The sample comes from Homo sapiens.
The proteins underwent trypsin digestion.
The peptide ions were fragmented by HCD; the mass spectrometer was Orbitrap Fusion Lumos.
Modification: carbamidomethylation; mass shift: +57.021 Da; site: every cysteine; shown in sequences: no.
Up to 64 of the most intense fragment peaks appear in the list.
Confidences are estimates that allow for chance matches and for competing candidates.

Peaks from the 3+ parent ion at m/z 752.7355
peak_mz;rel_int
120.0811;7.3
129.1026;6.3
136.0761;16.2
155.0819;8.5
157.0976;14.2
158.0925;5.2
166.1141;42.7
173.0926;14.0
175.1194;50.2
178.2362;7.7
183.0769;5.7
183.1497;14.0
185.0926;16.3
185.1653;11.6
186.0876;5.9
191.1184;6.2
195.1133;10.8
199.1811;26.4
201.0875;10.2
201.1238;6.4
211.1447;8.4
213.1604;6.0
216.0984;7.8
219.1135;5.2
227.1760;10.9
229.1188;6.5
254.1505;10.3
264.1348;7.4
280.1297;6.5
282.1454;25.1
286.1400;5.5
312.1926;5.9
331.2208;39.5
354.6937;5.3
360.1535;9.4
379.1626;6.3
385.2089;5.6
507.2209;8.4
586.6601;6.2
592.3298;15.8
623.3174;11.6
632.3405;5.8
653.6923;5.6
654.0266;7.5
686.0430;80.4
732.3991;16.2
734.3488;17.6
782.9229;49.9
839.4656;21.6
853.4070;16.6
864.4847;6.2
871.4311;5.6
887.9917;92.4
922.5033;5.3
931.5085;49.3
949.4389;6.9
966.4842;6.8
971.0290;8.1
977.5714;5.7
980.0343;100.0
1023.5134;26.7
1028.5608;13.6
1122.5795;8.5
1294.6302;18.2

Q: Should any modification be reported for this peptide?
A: No, none to report.

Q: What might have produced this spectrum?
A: EAPPSPLTSLALLEEYVDRR
Confidence: confident, 99%
Competing matches: none

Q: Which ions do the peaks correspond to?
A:
- y1, 175.1194
- y2, 331.2208
- y2^2, 166.1141
- y5^2, 354.6937
- y10^2, 632.3405
- y12^2, 732.3991
- y13^2, 782.9229
- y14^2, 839.4656
- y15^2, 887.9917
- y16^2, 931.5085
- y17^2, 980.0343
- y17^3, 653.6923
- y18^2, 1028.5608
- y18^3, 686.0430
- b2, 201.0875
- y1-NH3, 158.0925
- y7-NH3, 949.4389
- y16-H2O^2, 922.5033
- y17-H2O^2, 971.0290
- b2-H2O, 183.0769
- b3-H2O, 280.1297
- a2, 173.0926
- internal-PS-CO, 157.0976
- internal-PL-CO, 183.1497
- internal-PS, 185.0926
- internal-PP, 195.1133
- internal-LL-CO, 199.1811
- internal-SL, 201.1238
- internal-PL, 211.1447
- internal-LL, 227.1760
- internal-PPS-H2O, 264.1348
- internal-PPS, 282.1454
- internal-PLT, 312.1926
- immonium Y, 136.0761
- y17^3 isotope, 654.0266